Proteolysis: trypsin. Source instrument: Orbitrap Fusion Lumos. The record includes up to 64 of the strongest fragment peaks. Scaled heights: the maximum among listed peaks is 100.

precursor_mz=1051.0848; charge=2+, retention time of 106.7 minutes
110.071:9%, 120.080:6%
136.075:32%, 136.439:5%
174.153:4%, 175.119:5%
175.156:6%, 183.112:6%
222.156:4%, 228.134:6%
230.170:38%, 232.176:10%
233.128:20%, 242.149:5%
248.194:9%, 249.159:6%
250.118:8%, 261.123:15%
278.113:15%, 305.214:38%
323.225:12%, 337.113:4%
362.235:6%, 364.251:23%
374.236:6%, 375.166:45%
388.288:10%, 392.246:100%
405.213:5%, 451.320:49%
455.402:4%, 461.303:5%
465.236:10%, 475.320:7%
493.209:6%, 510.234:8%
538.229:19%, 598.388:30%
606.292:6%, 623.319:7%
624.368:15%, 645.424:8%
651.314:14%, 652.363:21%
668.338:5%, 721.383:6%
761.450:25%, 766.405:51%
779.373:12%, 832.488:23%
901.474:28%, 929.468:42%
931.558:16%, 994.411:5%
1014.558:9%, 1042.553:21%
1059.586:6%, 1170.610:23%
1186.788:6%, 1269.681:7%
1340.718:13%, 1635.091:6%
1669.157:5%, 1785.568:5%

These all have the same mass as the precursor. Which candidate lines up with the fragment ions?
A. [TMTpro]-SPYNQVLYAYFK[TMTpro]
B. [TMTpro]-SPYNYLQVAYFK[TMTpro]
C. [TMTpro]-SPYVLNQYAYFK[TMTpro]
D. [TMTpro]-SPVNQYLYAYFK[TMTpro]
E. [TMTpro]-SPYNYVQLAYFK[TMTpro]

Answer: B, [TMTpro]-SPYNYLQVAYFK[TMTpro].

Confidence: confident, 99%
Identified fragments: 120.080 (immonium F), 136.075 (immonium Y), 228.134 (int(QV)), 233.128 (int(PY-28)), 242.149 (int(LQ)), 250.118 (int(YN-28)), 261.123 (int(PY)), 278.113 (int(YN)), 305.214 (cleaved tag), 364.251 (a1), 375.166 (int(PYN)), 392.246 (b1), 405.213 (int(YLQ)), 451.320 (y1), 461.303 (a2), 538.229 (int(PYNY)), 598.388 (y2), 624.368 (a3), 651.314 (int(PYNYL)), 652.363 (b3), 761.450 (y3), 766.405 (b4), 779.373 (int(PYNYLQ)), 832.488 (y4), 901.474 (a5), 929.468 (b5), 931.558 (y5), 1014.558 (a6), 1042.553 (b6), 1170.610 (b7), 1269.681 (b8), 1340.718 (b9)